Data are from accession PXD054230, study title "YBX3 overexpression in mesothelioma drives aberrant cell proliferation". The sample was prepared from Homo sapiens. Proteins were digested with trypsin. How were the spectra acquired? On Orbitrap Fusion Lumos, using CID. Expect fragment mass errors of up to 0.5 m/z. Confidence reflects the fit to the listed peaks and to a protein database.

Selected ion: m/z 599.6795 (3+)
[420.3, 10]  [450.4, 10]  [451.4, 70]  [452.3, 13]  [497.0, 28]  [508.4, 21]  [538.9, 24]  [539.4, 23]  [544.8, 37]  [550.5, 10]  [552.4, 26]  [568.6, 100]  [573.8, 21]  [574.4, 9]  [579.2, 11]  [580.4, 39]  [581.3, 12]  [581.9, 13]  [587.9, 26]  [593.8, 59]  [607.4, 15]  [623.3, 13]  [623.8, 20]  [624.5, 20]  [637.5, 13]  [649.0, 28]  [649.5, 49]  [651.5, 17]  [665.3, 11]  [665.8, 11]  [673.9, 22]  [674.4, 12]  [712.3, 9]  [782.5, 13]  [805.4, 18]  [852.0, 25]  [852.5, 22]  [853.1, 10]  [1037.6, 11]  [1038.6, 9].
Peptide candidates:
#1 (tmtpro)-DFHTPIMVTK(tmtpro), 0.98
Error: +0.8 ppm | Bond coverage: 6 of 9 | Residues the ladder does not order: F2-T4, P5-I6
Explained peaks:
mz,ion
451.4,y(1)
593.8,parent-H2O+++
497.0,y(6)++
552.4,y(2)
673.9,b(9)++
508.4,b(6)++
573.8,b(7)++
623.8,b(8)++
805.4,b(4)
651.5,y(3)
782.5,y(4)
452.3,y(1) iso1
420.3,b(1)